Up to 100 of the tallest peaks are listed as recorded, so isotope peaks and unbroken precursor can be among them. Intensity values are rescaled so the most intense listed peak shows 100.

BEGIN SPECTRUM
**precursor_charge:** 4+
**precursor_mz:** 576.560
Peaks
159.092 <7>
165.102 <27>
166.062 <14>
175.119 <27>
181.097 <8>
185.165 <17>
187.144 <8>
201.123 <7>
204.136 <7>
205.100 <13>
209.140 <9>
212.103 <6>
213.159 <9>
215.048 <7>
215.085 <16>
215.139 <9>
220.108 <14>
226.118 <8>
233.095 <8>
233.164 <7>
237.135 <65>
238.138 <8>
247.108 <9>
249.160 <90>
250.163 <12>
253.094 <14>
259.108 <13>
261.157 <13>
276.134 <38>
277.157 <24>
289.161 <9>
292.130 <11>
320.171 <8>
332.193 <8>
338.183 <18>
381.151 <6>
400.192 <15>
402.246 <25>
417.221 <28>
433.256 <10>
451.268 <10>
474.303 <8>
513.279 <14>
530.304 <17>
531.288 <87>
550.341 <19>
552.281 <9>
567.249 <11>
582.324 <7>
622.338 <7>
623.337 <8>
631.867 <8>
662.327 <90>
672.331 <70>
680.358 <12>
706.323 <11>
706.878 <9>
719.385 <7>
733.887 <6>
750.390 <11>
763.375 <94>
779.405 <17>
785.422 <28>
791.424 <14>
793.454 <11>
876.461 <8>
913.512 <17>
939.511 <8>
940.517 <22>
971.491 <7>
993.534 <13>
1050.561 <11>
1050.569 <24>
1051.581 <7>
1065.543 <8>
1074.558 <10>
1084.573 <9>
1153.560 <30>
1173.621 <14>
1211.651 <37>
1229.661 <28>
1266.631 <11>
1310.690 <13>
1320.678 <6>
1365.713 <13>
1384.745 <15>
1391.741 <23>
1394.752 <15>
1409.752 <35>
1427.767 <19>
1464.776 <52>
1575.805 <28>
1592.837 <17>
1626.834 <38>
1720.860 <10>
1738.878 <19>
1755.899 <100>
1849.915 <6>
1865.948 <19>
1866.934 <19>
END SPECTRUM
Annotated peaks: y1+ +R = 175.12, y3+ +NL = 402.25, y4+ +E = 531.29, y5+ +M = 662.33, y6+ +T = 763.38, y7+ +I = 876.46, y9+ +PT = 1074.56, b2+ +VH = 237.14, b3+ +T = 338.18, b4+ +I = 451.27, b5+ +V = 550.34, b11+ = 1229.66, b13+ +PT = 1427.77, y4-H2O+ = 513.28, b3-H2O+ = 320.17, b4-H2O+ = 433.26, b11-H2O+ = 1211.65, b13-H2O+ = 1409.75, b16-NH3+ = 1755.90, a2+ = 209.14, internal-QHD = 381.15, b2+ 13C = 238.14
Best match: VHTIVISVQHDPTITMENLR
P(correct): 99%
Mods: none | Theoretical neutral mass: 2302.2104 Da | Intensity explained: 37% | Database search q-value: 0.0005 | Taxon: Nematostella vectensis

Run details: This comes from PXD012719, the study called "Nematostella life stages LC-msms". The sample is from Nematostella vectensis. Proteins were digested with trypsin. Acquired on Q Exactive. Fragment peaks have been charge-reduced to 1+ wherever their charge could be determined.